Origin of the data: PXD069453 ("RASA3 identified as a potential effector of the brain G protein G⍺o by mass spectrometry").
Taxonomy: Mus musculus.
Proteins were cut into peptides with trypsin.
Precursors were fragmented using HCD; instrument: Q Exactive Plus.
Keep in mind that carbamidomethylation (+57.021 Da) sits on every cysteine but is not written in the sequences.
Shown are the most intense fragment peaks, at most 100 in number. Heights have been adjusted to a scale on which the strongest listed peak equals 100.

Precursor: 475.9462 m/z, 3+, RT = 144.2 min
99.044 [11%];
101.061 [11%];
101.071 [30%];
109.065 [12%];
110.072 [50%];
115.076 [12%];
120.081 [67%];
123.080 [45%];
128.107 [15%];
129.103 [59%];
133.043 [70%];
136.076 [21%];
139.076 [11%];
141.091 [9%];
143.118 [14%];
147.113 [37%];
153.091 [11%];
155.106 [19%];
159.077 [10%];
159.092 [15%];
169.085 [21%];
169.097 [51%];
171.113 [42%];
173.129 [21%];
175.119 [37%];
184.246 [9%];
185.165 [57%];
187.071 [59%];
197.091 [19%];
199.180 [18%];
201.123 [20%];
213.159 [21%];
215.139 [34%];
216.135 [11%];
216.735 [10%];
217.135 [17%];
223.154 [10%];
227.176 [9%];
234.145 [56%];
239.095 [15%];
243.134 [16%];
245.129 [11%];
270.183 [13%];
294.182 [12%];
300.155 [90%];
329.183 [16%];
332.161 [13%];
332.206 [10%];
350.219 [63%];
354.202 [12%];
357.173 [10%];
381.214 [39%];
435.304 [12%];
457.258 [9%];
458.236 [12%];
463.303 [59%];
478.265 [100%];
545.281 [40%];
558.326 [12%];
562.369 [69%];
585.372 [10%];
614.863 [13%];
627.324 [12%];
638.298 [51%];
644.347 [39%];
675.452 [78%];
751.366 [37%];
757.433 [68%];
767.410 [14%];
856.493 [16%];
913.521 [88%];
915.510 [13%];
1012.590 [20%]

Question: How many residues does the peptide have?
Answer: 12 residues long.

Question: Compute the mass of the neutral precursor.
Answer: Mass (neutral) 1424.817 Da, computed as (m/z − 1.00728) × 3.

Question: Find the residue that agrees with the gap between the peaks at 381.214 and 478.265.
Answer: The gap amounts to 97.051; the matching residue is proline (P) at residue mass 97.053.

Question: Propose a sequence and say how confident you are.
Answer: LVHLVLLCPFSK (0.99)

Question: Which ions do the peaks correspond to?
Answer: {"imm. H": 110.072, "imm. F": 120.081, "y1-H2O": 129.103, "imm. C(cam)": 133.043, "y1": 147.113, "a2": 185.165, "b2": 213.159, "y2-H2O": 216.135, "b4-H2O²⁺": 223.154, "y2": 234.145, "internal-PFS": 332.161, "b3-H2O": 332.206, "b3": 350.219, "y3": 381.214, "b4": 463.303, "y4": 478.265, "b5": 562.369, "y5": 638.298, "b6": 675.452}

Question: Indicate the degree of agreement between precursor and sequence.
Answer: Error -3.2 ppm vs. calculated m/z 475.9477.

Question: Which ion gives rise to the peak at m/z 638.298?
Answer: Ion: y5. m/z: 638.298. Corresponds to the last 5 residues (CPFSK), charge 1+.

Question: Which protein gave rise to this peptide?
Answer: Divergent protein kinase domain 1B (Dipk1b, Q99ML4), residues 7 to 18.